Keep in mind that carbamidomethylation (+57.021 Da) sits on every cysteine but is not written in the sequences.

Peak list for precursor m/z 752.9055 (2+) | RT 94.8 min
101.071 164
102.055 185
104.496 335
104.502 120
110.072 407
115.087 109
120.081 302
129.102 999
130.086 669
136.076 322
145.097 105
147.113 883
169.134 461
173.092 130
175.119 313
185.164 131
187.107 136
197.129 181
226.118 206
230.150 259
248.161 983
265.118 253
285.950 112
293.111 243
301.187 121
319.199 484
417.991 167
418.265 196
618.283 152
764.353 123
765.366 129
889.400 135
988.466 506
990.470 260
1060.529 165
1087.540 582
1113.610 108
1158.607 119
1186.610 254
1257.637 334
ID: EYVPRDEVVVATK
Reliability: 0.99
Formula: C67H109N17O22; Calculated monoisotopic mass: 1503.7933 Da; Error: +2.1 ppm; Protein's organism: Bordetella bronchiseptica; Measured neutral mass: 1503.796 Da; Order not fixed by the main ion series: E1-Y2, P4-E7
What each peak is:
mz,ion
102.055,a1
129.102,y1-H2O
130.086,y1-NH3
136.076,imm. Y
145.097,int. AT-CO
147.113,y1
169.134,int. VP-CO
173.092,int. AT
197.129,int. VP
230.150,y2-H2O
248.161,y2
265.118,a2
293.111,b2
301.187,y3-H2O
319.199,y3
418.265,y4
889.400,b7
988.466,b8
1087.540,b9
1113.610,y10
1158.607,a10
1186.610,b10
1257.637,b11

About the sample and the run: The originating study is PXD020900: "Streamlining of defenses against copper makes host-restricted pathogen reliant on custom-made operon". Sample origin: Bordetella bronchiseptica. Conditions of this sample: material: cells; medium: Stainer-Scholte medium. The protease used was trypsin. What were the spectra measured on? Q Exactive.